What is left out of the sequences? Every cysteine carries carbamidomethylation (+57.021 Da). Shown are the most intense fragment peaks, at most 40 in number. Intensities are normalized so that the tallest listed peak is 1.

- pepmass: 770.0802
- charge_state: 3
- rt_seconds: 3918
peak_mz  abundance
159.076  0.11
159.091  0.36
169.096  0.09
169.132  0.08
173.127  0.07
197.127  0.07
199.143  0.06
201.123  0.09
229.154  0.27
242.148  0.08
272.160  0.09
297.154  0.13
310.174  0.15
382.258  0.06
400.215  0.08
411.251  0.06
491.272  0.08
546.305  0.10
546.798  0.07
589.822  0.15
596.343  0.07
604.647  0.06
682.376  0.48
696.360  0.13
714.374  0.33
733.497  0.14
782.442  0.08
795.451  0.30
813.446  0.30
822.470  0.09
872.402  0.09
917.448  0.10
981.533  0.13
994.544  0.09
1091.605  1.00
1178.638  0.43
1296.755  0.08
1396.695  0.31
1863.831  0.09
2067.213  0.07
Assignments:
* 310.174 = y2
* 682.376 = y6
* 795.451 = y7
* 994.544 = y9
* 1091.605 = y10
* 546.305 = y10^2
* 1178.638 = y11
* 589.822 = y11^2
* 1396.695 = y13
* 159.076 = b2
* 272.160 = b3
* 400.215 = b4
* 714.374 = b8
* 813.446 = b9
* 696.360 = b8-18
* 981.533 = b11-18
* 169.096 = PA internal
* 199.143 = VV internal
* 242.148 = LQ internal
* 297.154 = PAQ internal
Call: SALQSAGVVVSMSPAQLGTTIYK (99%)
Mods: none; Elemental formula: C101H170N26O33S; Mass error: +1.9 ppm; Matched intensity: 69%; Backbone bonds with an ion: 12 of 22; Organism: Homo sapiens; Observed mass: 2307.219 Da; Order not fixed by the main ion series: S1-A2, S5-V8, S11-M12, A15-Q16, G18-I21, Y22-K23

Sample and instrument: The biological source of the sample is Homo sapiens. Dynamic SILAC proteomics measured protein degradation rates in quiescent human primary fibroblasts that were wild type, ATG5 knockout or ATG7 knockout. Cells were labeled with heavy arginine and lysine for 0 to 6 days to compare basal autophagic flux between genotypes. Sample conditions: strain: HCA2-hTert; material: primary fibroblasts; genotype: wild type; treatment: heavy SILAC labeling (13C6 Arg, 13C6 Lys); time: 4 days of labeling; medium: SILAC MEM with 15% dialyzed FBS; setting: confluent quiescent culture; fraction: 8. MS2 fragmentation method: HCD.